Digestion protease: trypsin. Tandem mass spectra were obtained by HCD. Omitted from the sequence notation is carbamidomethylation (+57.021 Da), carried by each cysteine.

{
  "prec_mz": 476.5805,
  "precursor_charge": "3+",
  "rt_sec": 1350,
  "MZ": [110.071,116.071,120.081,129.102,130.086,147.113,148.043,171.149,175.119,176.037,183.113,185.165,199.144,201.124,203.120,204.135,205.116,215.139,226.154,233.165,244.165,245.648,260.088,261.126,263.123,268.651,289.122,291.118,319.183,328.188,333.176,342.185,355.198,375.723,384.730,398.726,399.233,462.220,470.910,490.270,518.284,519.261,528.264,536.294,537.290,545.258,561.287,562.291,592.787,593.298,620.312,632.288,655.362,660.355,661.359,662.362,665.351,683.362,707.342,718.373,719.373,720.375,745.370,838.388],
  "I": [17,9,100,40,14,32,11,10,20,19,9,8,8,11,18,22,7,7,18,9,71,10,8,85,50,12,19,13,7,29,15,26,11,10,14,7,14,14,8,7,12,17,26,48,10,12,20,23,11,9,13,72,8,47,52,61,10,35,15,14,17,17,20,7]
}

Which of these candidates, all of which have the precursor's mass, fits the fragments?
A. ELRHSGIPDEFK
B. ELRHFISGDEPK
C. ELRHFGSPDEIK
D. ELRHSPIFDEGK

Which one? B, ELRHFISGDEPK.

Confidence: confident, 99%
Ion assignments:
mz,ion
110.071,H immonium
120.081,F immonium
129.102,y1-H2O
130.086,y1-NH3
147.113,y1
183.113,IS-H2O internal
201.124,IS internal
215.139,a2
226.154,y2-H2O
244.165,y2
260.088,SGD internal
268.651,b4++
333.176,b5-H2O++
342.185,b5++
355.198,y3-H2O
398.726,b6++
399.233,b3
518.284,b4-H2O
519.261,b4-NH3
528.264,b9++
536.294,b4
545.258,y5
592.787,b10++
593.298,y10++
632.288,y6
655.362,a5
665.351,b5-H2O
683.362,b5
745.370,y7